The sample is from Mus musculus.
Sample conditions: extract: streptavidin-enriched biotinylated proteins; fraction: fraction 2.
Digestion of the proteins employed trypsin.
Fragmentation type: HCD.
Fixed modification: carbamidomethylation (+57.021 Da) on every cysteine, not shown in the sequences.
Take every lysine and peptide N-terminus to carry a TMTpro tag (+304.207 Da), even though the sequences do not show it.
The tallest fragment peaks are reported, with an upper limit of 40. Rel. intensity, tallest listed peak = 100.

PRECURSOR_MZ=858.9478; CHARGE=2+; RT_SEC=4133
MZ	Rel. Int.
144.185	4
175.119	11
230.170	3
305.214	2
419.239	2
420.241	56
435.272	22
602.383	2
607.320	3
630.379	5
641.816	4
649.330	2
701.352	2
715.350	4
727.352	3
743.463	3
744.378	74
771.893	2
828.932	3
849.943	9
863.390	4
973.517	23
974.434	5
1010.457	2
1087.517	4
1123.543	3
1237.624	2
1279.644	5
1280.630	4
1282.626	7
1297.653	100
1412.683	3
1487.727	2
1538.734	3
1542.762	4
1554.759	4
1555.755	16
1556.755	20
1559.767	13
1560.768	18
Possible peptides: {"DPLLDDHGDFIR": "99%"}
Modifications: only the fixed ones
Elemental formula: C70[13C]7H118N18[15N]2O24
Precursor error: +0.4 ppm
Share of listed intensity explained: 76%
Bonds covered: 8 of 11
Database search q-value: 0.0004
Fragment annotation: y11 = 1297.653 | y6 = 744.378 | b1 = 420.241 | b6 = 973.517 | y3 = 435.272 | y1 = 175.119 | prec-H2O++ = 849.943 | b9 = 1282.626 | y8 = 974.434 | y11-H2O = 1279.644 | b3 = 630.379 | b9++ = 641.816 | y9 = 1087.517 | b10++ = 715.350 | y11-NH3 = 1280.630 | b4 = 743.463 | y5 = 607.320 | y6-NH3 = 727.352 | b11++ = 771.893 | y11++ = 649.330 | a3 = 602.383 | tag ion = 305.214